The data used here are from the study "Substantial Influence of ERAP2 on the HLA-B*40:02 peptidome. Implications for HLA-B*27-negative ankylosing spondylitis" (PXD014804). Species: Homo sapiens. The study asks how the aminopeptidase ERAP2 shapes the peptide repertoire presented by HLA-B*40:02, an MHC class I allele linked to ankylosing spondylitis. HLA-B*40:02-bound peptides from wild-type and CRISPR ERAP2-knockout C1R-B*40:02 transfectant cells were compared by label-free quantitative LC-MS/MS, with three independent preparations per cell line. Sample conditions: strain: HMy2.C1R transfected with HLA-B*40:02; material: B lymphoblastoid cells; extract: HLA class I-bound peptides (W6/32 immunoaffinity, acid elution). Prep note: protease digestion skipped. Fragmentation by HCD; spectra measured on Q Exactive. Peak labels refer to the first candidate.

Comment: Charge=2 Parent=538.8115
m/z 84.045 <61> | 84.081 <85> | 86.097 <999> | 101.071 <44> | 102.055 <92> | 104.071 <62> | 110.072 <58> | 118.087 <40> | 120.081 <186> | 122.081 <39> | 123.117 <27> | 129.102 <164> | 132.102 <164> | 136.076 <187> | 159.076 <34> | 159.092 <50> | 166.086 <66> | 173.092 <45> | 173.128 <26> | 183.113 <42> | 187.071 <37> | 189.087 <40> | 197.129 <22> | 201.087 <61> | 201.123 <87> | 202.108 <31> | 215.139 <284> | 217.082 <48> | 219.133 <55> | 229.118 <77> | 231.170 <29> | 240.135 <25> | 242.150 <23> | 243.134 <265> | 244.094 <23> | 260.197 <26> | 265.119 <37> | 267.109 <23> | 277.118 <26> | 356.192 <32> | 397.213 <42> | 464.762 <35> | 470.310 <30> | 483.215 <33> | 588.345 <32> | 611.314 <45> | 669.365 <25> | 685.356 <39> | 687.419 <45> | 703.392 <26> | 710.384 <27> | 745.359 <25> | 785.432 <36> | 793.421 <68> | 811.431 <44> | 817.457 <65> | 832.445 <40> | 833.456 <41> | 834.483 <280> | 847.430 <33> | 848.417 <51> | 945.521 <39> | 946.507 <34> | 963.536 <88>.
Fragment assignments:
mz,ion
132.102,y1+
588.345,y5+
687.419,y6+
834.483,y7+
963.536,y8+
243.134,b2+
817.457,b7+
945.521,b8+
242.150,y2-H2O+
946.507,y8-NH3+
215.139,a2+
173.092,internal-AT
277.118,internal-EF
84.045,immonium E-H2O
86.097,immonium L/I
101.071,immonium Q
102.055,immonium E
120.081,immonium F
Interpretation: IEFVRATQL (99%)
PTMs: none; Matched intensity: 56%; Cleavages seen: 6 of 8; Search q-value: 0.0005; Taxon: Homo sapiens; Measured neutral mass: 1075.608 Da